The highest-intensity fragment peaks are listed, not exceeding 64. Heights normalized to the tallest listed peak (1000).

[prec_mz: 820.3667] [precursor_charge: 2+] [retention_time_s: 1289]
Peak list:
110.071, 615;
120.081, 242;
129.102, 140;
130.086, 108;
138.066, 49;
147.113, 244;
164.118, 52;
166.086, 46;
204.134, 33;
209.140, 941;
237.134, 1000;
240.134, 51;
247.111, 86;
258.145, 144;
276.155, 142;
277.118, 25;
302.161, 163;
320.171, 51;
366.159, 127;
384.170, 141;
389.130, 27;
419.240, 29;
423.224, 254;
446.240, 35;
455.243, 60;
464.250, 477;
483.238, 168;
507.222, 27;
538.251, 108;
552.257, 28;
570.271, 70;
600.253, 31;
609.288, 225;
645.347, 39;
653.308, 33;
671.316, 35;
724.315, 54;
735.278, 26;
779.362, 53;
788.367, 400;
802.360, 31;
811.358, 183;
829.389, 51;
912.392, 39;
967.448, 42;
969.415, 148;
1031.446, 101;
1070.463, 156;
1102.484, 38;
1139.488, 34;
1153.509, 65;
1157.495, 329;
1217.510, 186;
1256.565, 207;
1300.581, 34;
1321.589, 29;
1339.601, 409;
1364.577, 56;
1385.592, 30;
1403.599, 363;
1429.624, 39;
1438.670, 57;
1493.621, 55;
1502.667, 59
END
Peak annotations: y1+ +K = 147.11; y2+ +E = 276.16; y3+ +F = 423.22; y4+ +D = 538.25; y5+ +A = 609.29; y6+ +D = 724.32; y8+ +TS = 912.39; y9+ +G = 969.42; y10+ +T = 1070.46; y11+ +S = 1157.50; y12+ +V = 1256.57; y13+ +M[+15.9949] = 1403.60; y14+ +V = 1502.67; b2+ +HV = 237.13; b3+ +M[+15.9949] = 384.17; b4+ +V = 483.24; b5+ +S = 570.27; b6+ +T = 671.32; b8+ +GT = 829.39; b10+ +SD = 1031.45; b11+ +A = 1102.48; b12+ +D = 1217.51; b13+ +F = 1364.58; b14+ +E = 1493.62; y1-H2O+ = 129.10; y1-NH3+ = 130.09; y2-H2O+ = 258.15; y11-H2O+ = 1139.49; y13-CH4SO+ = 1339.60; y13-H2O+ = 1385.59; y14-CH4SO+ = 1438.67; b3-CH4SO+ = 320.17; b3-H2O+ = 366.16; b4-CH4SO+ = 419.24; b5-H2O+ = 552.26; b6-H2O+ = 653.31; b10-CH4SO+ = 967.45; b10-H2O++ = 507.22; b12-CH4SO+ = 1153.51; b12-H2O++ = 600.25; b13-CH4SO+ = 1300.58; b14-CH4SO+ = 1429.62; a2+ = 209.14; a4+ = 455.24; prec-CH4SO++ = 788.37; internal-VM[+15.9949] = 247.11; internal-FE = 277.12; internal-SDAD = 389.13; imm. H = 110.07; imm. F = 120.08
Ranking:
  HVM[+15.9949]VSTGTSDADFEK - 0.99
Mods: oxidation on M3
Chemical formula: C68H106N18O27S
Calculated monoisotopic mass: 1638.7196 Da
Matched intensity: 86%
Cleavages seen: 14 of 14
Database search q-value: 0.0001
Precursor neutral mass: 1638.719 Da
Order not fixed by the main ion series: none

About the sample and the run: Proteins were cut into peptides with trypsin. How were the spectra acquired? On Orbitrap Exploris 480, using HCD.